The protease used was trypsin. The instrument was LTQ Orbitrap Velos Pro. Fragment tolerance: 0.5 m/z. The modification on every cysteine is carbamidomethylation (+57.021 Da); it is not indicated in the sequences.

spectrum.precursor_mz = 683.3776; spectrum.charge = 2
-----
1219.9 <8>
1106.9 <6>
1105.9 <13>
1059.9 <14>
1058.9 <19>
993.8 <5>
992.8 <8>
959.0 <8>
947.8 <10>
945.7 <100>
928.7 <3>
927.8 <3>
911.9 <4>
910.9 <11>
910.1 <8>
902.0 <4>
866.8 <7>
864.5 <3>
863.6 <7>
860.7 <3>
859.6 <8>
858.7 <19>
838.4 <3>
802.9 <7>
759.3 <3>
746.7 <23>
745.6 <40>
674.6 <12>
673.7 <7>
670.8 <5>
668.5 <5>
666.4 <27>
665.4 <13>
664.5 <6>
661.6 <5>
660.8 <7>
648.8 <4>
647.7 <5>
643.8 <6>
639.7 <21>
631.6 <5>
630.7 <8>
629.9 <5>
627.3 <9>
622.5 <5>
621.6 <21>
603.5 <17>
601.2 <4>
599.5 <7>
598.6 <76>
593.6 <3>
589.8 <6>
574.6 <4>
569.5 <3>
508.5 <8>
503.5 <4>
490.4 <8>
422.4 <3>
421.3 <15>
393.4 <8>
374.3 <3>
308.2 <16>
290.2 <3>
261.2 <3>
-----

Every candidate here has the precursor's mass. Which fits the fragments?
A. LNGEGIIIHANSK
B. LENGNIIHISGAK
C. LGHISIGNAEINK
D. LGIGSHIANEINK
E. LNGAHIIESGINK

Choice C (LGHISIGNAEINK). The b and y ions that match come to 4 for A, 4 for B, 18 for C, 9 for D and 8 for E.

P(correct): 0.99
Explained peaks: 945.7: y9; 598.6: y11++; 745.6: y7; 746.7: y7 isotope; 621.6: b6; 858.7: y8; 1058.9: y10; 603.5: b6-H2O; 308.2: b3; 421.3: b4; 1059.9: y10 isotope; 1105.9: b11; 674.6: prec-H2O++; 627.3: y12++; 508.5: b5; 490.4: b5-H2O; 1219.9: b12; 393.4: a4; 992.8: b10; 859.6: y8 isotope; 863.6: b9; 1106.9: b11 isotope; 993.8: b10 isotope; 622.5: b6 isotope; 503.5: y4; 574.6: y5; 374.3: y3; 593.6: a6; 864.5: b9 isotope; 261.2: y2; 422.4: b4 isotope